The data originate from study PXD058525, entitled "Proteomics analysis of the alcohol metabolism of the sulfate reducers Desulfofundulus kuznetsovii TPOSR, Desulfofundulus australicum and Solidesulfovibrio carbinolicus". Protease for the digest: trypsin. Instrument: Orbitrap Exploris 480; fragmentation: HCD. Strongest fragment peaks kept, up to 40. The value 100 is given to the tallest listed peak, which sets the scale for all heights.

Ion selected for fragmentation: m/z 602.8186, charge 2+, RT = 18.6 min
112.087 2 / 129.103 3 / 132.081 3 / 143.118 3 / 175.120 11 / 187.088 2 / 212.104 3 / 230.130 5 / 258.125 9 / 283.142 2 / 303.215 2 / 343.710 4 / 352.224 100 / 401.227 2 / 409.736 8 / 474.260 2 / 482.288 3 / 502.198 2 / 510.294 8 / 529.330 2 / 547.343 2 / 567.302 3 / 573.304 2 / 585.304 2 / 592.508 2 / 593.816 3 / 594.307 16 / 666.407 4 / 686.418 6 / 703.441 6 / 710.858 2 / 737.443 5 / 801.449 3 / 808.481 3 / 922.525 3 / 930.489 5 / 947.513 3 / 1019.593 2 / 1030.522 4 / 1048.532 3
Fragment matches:
175.120,y1 +R
703.441,y5
352.224,y5^2
409.736,y6^2 +D
947.513,y7 +E
474.260,y7^2
567.302,y8^2 +W
258.125,b2 +AW
502.198,b4 +ED
1030.522,b8
686.418,y5-NH3
343.710,y5-NH3^2
801.449,y6-NH3
401.227,y6-NH3^2
930.489,y7-NH3
230.130,a2
593.816,precursor-H2O^2
594.307,precursor-NH3^2
529.330,internal-PFKR
112.087,imm R-NH3
Top candidate: AWEDPFKRR (confidence 99%)
Mods: none; Explained intensity: 77%; Bond coverage: 5 of 8; Protein: ATP phosphoribosyltransferase (hisG, A0A4P6HH31); Precursor neutral mass: 1203.623 Da